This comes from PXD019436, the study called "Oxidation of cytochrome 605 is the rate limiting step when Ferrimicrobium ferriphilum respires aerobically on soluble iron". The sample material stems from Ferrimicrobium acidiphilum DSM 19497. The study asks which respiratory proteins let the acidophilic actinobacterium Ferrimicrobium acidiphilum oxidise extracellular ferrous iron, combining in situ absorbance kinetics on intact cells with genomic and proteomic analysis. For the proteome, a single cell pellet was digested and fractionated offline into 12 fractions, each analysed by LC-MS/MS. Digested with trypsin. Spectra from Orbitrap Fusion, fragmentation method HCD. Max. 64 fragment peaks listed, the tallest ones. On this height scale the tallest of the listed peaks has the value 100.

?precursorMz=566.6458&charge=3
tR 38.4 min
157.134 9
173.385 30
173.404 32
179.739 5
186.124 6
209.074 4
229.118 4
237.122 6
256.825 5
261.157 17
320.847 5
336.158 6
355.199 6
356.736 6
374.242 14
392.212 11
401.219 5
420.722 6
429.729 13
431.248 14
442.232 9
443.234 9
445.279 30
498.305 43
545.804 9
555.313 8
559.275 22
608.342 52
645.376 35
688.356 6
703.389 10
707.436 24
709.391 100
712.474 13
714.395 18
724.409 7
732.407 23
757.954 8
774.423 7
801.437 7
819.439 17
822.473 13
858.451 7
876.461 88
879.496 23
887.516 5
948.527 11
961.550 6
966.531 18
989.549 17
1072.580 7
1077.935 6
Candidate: RIIDFSSGLTYALGGK (99%)
Chemical formula: C77H124N20O23; Precursor mass error: +0.4 ppm; Bonds covered: 10 of 15; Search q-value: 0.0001; Protein's organism: Ferrimicrobium acidiphilum; Order not fixed by the main ion series: R1-D4, G14-K16
Fragment matches:
157.134 9 <?>
173.385 30 <?>
173.404 32 <?>
179.739 5 <?>
186.124 6 <y2-H2O>
209.074 4 <?>
229.118 4 <int. ID>
237.122 6 <?>
256.825 5 <?>
261.157 17 <y3>
320.847 5 <?>
336.158 6 <int. TYA>
355.199 6 <y7++>
356.736 6 <?>
374.242 14 <y4>
392.212 11 <?>
401.219 5 <b7-H2O++>
420.722 6 <?>
429.729 13 <b8-H2O++>
431.248 14 <y9-H2O++>
442.232 9 <?>
443.234 9 <?>
445.279 30 <y5>
498.305 43 <b4>
545.804 9 <b10++>
555.313 8 <?>
559.275 22 <?>
608.342 52 <y6>
645.376 35 <b5>
688.356 6 <?>
703.389 10 <?>
707.436 24 <?>
709.391 100 <y7>
712.474 13 <?>
714.395 18 <b6-H2O>
724.409 7 <?>
732.407 23 <b6>
757.954 8 <?>
774.423 7 <?>
801.437 7 <?>
819.439 17 <b7>
822.473 13 <y8>
858.451 7 <b8-H2O>
876.461 88 <b8>
879.496 23 <y9>
887.516 5 <?>
948.527 11 <y10-H2O>
961.550 6 <a9>
966.531 18 <y10>
989.549 17 <b9>
1072.580 7 <b10-H2O>
1077.935 6 <?>